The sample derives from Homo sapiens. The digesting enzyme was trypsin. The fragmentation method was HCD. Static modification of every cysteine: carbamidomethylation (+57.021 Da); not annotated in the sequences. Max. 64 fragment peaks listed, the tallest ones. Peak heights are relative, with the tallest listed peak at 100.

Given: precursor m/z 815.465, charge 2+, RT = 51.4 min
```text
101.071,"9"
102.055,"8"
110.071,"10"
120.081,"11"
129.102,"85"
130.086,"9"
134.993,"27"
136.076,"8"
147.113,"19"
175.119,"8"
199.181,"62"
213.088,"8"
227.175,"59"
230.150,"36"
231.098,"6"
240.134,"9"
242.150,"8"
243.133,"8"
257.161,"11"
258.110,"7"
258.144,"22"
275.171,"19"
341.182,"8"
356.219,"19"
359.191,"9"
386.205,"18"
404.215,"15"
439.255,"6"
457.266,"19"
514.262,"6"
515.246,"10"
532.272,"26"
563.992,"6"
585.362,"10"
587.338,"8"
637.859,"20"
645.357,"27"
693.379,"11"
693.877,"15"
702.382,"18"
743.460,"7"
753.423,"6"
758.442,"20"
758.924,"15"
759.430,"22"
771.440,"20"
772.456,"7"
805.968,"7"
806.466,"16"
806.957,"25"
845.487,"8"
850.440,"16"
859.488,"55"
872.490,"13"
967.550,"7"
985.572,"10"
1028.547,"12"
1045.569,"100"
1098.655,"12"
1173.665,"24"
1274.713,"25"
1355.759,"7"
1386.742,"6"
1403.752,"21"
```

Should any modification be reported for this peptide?
None.

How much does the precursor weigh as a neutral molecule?
It comes to 1628.915 Da, via (m/z − 1.00728) × 2.

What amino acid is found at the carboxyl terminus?
Lysine, written K.

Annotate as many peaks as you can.
m/z 147.11: y1 +K
m/z 275.17: y2 +Q
m/z 404.22: y3 +E
m/z 532.27: y4 +Q
m/z 645.36: y5 +L
m/z 758.44: y6 +L
m/z 859.49: y7 +T
m/z 1045.57: y8 +W
m/z 1173.67: y9 +K
m/z 587.34: y9²⁺
m/z 1274.71: y10 +T
m/z 637.86: y10²⁺
m/z 1403.75: y11 +E
m/z 702.38: y11²⁺
m/z 758.92: y12²⁺ +L
m/z 227.18: b2 +LL
m/z 356.22: b3 +E
m/z 457.27: b4 +T
m/z 585.36: b5 +K
m/z 771.44: b6 +W
m/z 872.49: b7 +T
m/z 985.57: b8 +L
m/z 1098.66: b9 +L
m/z 1355.76: b11 +QE
m/z 129.10: y1-H2O
m/z 130.09: y1-NH3
m/z 257.16: y2-H2O
m/z 258.14: y2-NH3
m/z 386.21: y3-H2O
m/z 514.26: y4-H2O
m/z 515.25: y4-NH3
m/z 1028.55: y8-NH3
m/z 693.38: y11-H2O²⁺
m/z 439.26: b4-H2O
m/z 753.42: b6-H2O
m/z 199.18: a2
m/z 806.47: prec-H2O²⁺
m/z 806.96: prec-NH3²⁺
m/z 213.09: internal ET-H2O
m/z 230.15: internal TK
m/z 231.10: internal ET
m/z 242.15: internal LQ
m/z 243.13: internal LE
m/z 258.11: internal QE
m/z 341.18: internal ETK-H2O
m/z 359.19: internal ETK
m/z 101.07: imm(Q)
m/z 102.06: imm(E)
m/z 693.88: y11-H2O²⁺+i
m/z 759.43: y12²⁺+i

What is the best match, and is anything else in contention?
LLETKWTLLQEQK (confidence 99%)

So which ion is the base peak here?
The peak at m/z 1045.569 is y8: the last 8 residues (WTLLQEQK), charge 1+.

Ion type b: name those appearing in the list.
b2, b3, b4, b5, b6, b7, b8, b9 and b11.

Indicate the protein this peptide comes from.
Keratin, type II cytoskeletal 7 (KRT7, P08729), residues 118 to 130.